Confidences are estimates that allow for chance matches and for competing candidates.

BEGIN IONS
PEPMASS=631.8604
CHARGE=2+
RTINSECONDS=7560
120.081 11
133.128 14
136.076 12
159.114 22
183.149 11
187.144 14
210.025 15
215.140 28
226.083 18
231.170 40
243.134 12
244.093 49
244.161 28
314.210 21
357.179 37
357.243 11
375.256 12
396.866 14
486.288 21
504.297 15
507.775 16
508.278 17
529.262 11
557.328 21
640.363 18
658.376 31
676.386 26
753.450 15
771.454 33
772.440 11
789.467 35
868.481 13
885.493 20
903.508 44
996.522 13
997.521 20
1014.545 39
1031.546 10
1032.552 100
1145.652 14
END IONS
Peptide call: EK[Label:2H(4)]LEATINELV, confident
Modified residues: a SILAC label on K2
Monoisotopic mass: 1261.7067 Da
Precursor error: -0.4 ppm
Explained intensity: 74%
From protein: Thioredoxin (TXN, P10599)
Residues: 95-105
Protein's organism: Homo sapiens
Observed mass: 1261.706 Da
Assignments: 231.170 y2 +LV, 375.256 b3 +EK[Label:2H(4)]L, 504.297 b4 +E, 676.386 b6 +AT, 789.467 b7 +I, 903.508 b8 +N, 1032.552 b9 +E, 244.161 b2-H2O, 357.243 b3-H2O, 486.288 b4-H2O, 557.328 b5-H2O, 658.376 b6-H2O, 771.454 b7-H2O, 772.440 b7-NH3, 885.493 b8-H2O, 1014.545 b9-H2O, 507.775 b9-H2O²⁺, 187.144 internal-TI-CO, 215.140 internal-TI, 226.083 internal-NE-H2O, 243.134 internal-LE, 244.093 internal-NE, 357.179 internal-INE, 508.278 b9-H2O²⁺ M+1

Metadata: Material from Homo sapiens was analysed. Proteins were proteolysed with trypsin. Spectra were recorded on Orbitrap Fusion using HCD fragmentation.